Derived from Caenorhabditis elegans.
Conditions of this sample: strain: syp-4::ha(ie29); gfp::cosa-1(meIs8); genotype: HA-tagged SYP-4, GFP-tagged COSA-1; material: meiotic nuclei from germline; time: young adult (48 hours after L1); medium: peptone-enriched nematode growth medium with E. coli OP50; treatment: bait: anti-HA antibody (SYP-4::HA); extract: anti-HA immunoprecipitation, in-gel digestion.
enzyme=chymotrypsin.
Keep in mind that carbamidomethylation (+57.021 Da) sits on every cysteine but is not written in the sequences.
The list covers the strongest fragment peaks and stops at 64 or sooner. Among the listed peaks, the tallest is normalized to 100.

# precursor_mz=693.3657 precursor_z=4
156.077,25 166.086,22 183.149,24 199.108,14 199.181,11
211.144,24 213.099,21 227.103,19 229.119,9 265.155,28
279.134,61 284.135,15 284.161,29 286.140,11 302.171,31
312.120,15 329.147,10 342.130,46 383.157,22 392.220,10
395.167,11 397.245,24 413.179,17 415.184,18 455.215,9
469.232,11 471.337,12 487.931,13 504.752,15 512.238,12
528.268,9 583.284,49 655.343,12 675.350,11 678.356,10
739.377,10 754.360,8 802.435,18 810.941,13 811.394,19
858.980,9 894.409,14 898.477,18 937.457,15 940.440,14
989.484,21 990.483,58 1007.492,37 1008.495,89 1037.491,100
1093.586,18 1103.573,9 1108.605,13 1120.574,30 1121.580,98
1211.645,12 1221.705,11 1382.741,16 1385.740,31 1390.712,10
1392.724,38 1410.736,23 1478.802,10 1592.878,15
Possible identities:
  QAEAISRPKGESGVPILPEDIGIEAGH | high
Molecular formula: C120H196N34O41
Precursor error: +1.4 ppm
Bond coverage: 11 of 26
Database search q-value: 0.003
Protein: Probable RNA 3'-terminal phosphate cyclase-like protein (ZK1127.5, Q23400)
Location: 254-280
Neutral mass: 2769.434 Da
Residues whose order the peaks leave open: Q1-E3, A4-V14, P15-I16, D20-I21, G22-I23
Ion assignments: 1037.491 [y10], 583.284 [y6], 342.130 [int(PED)], 1392.724 [b14-H2O], 156.077 [y1], 1410.736 [b14], 383.157 [b4-NH3], 213.099 [y2], 811.394 [y8], 415.184 [int(EDIG)], 413.179 [y4], 1382.741 [a14], 284.135 [y3], 312.120 [b3-NH3], 940.440 [y9], 810.941 [b16++], 512.238 [int(PEDIG)], 286.140 [int(DIG)], 395.167 [y4-H2O], 739.377 [b7-NH3], 329.147 [b3], 678.356 [y7-H2O], 455.215 [int(LPED)]